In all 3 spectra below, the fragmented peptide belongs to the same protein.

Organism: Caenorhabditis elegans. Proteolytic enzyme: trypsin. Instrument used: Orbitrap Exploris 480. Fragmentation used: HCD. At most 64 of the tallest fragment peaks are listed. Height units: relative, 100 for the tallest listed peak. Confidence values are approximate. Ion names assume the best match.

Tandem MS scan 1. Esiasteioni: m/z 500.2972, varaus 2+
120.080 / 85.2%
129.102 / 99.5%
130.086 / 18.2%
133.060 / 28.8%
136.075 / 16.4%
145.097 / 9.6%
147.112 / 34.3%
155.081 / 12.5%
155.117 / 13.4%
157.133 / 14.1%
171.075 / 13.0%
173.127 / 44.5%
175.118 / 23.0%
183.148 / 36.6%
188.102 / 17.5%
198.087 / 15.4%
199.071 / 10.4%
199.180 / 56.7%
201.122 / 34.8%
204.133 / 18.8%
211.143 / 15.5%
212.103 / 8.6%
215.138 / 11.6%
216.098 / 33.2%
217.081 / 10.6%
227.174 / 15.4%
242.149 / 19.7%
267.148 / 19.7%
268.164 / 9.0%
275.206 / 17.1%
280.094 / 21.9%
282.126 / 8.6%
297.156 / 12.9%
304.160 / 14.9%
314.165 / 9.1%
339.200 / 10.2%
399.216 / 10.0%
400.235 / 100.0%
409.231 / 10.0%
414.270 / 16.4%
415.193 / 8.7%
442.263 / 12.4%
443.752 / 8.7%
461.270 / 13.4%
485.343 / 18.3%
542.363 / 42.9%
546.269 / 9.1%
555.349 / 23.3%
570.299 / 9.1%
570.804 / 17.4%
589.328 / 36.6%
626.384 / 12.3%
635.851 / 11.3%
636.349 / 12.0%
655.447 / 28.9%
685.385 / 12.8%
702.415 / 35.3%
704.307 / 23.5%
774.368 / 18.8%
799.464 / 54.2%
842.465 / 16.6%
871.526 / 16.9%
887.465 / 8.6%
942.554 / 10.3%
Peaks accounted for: y1 = 147.112; y4 = 461.270; y5 = 589.328; y6 = 702.415; y7 = 799.464; y7^2+ = 400.235; y8^2+ = 443.752; b2 = 201.122; y1-18 = 129.102; y1-17 = 130.086; y6-17 = 685.385; a2 = 173.127; PLQ internal = 339.200
Best candidate: LSPLQLNSK
P(correct): 99%

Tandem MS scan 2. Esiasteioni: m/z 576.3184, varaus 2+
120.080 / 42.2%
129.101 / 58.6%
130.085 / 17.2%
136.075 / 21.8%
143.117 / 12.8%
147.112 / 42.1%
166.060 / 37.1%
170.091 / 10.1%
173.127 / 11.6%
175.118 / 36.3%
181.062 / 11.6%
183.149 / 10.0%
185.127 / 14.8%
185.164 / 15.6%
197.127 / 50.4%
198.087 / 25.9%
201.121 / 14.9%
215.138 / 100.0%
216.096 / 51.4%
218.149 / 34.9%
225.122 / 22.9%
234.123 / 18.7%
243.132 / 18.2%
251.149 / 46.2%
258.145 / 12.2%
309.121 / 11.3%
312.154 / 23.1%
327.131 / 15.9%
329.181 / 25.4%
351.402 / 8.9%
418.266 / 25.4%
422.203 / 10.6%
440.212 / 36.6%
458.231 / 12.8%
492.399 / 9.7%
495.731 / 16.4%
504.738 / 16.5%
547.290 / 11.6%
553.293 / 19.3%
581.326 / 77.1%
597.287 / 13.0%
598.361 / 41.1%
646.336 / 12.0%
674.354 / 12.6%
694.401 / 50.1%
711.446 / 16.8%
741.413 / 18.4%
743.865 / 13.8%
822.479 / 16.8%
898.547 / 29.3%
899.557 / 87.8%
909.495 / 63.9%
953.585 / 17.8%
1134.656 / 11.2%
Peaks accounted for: y1 = 147.112; y2 = 218.149; y4 = 418.266; y5 = 581.326; y6 = 694.401; y7 = 822.479; y8 = 909.495; b2 = 243.132; b4 = 458.231; y1-18 = 129.101; y1-17 = 130.085; y2-17 = 201.121; b2-18 = 225.122; b3-18 = 312.154; b4-18 = 440.212; b5-18 = 553.293; a2 = 215.138; IA internal = 185.127; SQ-18 internal = 198.087; SQ internal = 216.096; LSQ internal = 329.181; immonium Y = 136.075
Best candidate: ELSQIYSIAK
P(correct): 99%

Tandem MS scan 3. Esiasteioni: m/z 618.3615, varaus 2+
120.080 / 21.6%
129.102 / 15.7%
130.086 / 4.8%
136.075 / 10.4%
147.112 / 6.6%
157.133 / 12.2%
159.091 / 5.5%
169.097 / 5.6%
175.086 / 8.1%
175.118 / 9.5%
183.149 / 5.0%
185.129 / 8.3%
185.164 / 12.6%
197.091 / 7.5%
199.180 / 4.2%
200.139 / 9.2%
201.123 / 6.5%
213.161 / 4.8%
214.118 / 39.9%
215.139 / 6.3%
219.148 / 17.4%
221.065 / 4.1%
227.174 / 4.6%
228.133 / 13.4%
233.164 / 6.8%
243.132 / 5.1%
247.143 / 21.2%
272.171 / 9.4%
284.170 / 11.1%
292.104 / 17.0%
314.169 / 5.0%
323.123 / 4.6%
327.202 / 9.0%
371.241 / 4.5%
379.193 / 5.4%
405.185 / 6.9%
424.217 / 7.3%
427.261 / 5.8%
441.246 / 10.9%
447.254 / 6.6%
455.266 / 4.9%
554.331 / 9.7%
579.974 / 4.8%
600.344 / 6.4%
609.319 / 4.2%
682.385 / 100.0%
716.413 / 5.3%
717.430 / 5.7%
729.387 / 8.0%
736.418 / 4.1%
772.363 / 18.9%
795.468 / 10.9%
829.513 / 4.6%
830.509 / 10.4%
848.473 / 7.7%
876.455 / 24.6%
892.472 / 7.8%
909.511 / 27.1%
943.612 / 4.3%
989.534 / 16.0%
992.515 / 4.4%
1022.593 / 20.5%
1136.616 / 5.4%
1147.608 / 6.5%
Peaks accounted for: y1 = 175.118; y2 = 272.171; y6 = 682.385; y7 = 795.468; y8 = 909.511; y9 = 1022.593; b2 = 214.118; b3 = 327.202; b4 = 441.246; b5 = 554.331; b2-17 = 197.091; b4-17 = 424.217; PA internal = 169.097; NL-28 internal = 200.139; EI-28 internal = 215.139; NL internal = 228.133; EI internal = 243.132; AEI internal = 314.169
Best candidate: VNLNLPAEIPR
P(correct): 99%

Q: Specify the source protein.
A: X-linked retinitis pigmentosa GTPase regulator homolog (glo-4, Q5DX34).

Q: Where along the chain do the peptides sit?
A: LSPLQLNSK (423-431), ELSQIYSIAK (468-477), VNLNLPAEIPR (992-1002).

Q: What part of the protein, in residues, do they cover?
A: Together they cover 30 out of 1386 residues (2%).